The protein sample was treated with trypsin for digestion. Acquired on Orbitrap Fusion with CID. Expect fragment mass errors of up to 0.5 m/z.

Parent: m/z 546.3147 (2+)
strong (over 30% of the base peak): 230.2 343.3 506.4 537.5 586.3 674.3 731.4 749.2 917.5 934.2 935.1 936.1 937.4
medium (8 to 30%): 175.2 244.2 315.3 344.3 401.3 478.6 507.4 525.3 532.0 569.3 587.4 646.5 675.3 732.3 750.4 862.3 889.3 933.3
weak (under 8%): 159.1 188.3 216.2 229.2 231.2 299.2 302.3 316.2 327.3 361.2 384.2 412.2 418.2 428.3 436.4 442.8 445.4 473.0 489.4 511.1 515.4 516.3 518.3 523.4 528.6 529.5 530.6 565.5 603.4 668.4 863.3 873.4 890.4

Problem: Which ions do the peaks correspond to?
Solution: 175.2 y1 +R, 361.2 y2 +W, 418.2 y3 +G, 586.3 y5 +PA, 749.2 y6 +Y, 343.3 b1 +(+229.16)-I, 506.4 b2 +Y, 603.4 b3 +P, 674.3 b4 +A, 731.4 b5 +G, 917.5 b6 +W, 401.3 y3-17, 569.3 y5-17, 315.3 a1, 537.5 p-18(2+), 159.1 Imm-W, 507.4 b2+i, 587.4 y5+i, 675.3 b4+i, 750.4 y6+i

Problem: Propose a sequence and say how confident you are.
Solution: (+229.16)-IYPAGWR
P(correct): 0.99

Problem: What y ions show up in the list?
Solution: y1, y2, y3, y5 and y6.